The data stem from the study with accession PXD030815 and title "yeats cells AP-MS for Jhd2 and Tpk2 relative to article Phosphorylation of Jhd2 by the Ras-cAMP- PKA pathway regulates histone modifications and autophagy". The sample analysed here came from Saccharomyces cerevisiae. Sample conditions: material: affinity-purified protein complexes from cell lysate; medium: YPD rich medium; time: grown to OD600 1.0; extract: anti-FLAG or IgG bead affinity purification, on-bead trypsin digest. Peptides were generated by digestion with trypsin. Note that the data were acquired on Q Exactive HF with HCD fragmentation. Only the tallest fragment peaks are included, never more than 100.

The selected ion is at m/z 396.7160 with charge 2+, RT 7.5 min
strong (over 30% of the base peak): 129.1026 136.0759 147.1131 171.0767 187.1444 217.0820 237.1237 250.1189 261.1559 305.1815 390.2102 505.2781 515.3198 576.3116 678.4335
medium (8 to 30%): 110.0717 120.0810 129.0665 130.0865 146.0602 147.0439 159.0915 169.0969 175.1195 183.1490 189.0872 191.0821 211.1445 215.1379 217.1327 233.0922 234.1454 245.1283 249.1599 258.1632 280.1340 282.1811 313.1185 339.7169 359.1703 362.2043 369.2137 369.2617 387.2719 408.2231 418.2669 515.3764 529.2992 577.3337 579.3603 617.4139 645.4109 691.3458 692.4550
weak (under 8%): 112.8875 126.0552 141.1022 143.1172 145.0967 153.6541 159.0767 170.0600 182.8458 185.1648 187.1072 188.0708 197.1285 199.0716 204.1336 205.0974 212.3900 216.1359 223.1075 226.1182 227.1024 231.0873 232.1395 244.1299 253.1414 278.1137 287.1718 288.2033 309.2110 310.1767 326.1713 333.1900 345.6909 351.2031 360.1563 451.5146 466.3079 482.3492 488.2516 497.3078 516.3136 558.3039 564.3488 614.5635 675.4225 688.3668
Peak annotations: 147.1131 is y1, 234.1454 is y2, 305.1815 is y3, 418.2669 is y4, 515.3198 is y5, 258.1632 is y5^2, 278.1137 is b2, 488.2516 is b4, 129.1026 is y1-H2O, 130.0865 is y1-NH3, 216.1359 is y2-H2O, 287.1718 is y3-H2O, 497.3078 is y5-H2O, 249.1599 is y5-H2O^2, 250.1189 is a2, 282.1811 is internal PLA, 369.2137 is internal PLAS, 136.0759 is imm. Y
Best hit: NYPLASK
Probability: 0.98
Modified residues: none
Formula: C36H57N9O11
Error: -0.4 ppm
Intensity explained: 37%
Precursor neutral mass: 791.417 Da
Residues whose order the peaks leave open: N1-Y2